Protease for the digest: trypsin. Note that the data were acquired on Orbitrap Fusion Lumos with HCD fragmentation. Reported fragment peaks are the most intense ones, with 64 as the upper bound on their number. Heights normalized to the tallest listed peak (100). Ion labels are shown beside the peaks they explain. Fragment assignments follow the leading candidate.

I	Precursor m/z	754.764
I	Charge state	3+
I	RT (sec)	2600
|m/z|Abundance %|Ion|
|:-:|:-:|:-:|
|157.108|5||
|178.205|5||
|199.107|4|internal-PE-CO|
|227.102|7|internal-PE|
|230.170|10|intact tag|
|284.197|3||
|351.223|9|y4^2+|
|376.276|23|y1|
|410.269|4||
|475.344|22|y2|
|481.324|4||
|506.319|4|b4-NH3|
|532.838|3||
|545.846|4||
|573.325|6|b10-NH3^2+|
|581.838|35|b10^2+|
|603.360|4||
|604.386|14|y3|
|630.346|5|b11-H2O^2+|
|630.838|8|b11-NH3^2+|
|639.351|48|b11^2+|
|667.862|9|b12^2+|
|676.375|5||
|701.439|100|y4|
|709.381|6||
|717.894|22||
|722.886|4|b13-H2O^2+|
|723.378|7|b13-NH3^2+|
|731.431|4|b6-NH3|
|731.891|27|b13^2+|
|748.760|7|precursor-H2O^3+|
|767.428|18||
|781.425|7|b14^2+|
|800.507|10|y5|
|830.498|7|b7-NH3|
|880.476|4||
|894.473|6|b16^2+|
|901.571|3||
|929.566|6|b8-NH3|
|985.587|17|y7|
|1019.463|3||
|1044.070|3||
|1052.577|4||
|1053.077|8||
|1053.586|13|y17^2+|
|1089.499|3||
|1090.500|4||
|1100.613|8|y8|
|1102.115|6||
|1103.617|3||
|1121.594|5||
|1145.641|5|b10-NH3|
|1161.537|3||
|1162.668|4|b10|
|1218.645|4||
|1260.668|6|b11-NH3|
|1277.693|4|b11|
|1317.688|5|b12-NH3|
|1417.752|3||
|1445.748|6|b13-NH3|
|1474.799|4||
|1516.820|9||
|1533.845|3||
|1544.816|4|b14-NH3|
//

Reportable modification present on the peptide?
Yes, it has a TMT 6/10/11-plex tag on K18.

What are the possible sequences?
RPLRPQVVTDDGQVPEVK[+229.1629] 99%

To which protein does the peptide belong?
Adipocyte plasma membrane-associated protein (Apmap, Q9D7N9), residues 11 to 28.